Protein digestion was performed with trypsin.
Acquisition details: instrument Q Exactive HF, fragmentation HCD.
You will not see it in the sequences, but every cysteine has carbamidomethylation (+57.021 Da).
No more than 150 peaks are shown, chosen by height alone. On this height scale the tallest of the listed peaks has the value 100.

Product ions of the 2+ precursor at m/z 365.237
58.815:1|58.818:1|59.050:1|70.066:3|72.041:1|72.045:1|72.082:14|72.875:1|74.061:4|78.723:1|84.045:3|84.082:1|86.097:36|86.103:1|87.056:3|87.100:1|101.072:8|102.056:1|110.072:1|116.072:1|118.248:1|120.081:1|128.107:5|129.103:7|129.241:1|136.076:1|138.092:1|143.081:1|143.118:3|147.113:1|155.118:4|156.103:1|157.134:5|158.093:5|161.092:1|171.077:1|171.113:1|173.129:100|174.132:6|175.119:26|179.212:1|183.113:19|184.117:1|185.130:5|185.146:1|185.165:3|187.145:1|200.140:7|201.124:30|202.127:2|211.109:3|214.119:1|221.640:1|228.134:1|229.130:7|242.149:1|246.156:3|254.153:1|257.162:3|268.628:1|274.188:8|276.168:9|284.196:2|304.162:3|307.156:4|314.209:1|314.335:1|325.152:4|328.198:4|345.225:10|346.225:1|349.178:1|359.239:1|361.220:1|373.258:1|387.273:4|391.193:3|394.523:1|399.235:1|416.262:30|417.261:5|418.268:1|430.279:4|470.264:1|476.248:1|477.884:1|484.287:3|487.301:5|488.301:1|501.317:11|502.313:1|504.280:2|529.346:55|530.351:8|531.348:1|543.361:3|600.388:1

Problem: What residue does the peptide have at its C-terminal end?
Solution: R, arginine.

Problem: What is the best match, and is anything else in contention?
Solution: TVIAVAR, 99%

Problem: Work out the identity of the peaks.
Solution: [(72.08, "imm(V)"), (74.06, "a1"), (86.10, "imm(L/I)"), (87.10, "imm(L/I) isotope"), (143.12, "internal AV-CO"), (157.13, "internal IA-CO"), (158.09, "y1-NH3"), (171.11, "internal AV"), (173.13, "a2"), (174.13, "a2 isotope"), (175.12, "y1"), (183.11, "b2-H2O"), (184.12, "b2-H2O isotope"), (185.13, "internal IA"), (201.12, "b2"), (202.13, "b2 isotope"), (229.13, "y2-NH3"), (242.15, "internal AVA"), (246.16, "y2"), (284.20, "internal VIA"), (314.21, "b3"), (328.20, "y3-NH3"), (345.23, "y3"), (346.23, "y3 isotope"), (399.24, "y4-NH3"), (416.26, "y4"), (417.26, "y4 isotope"), (418.27, "y4 2nd isotope"), (529.35, "y5"), (530.35, "y5 isotope")]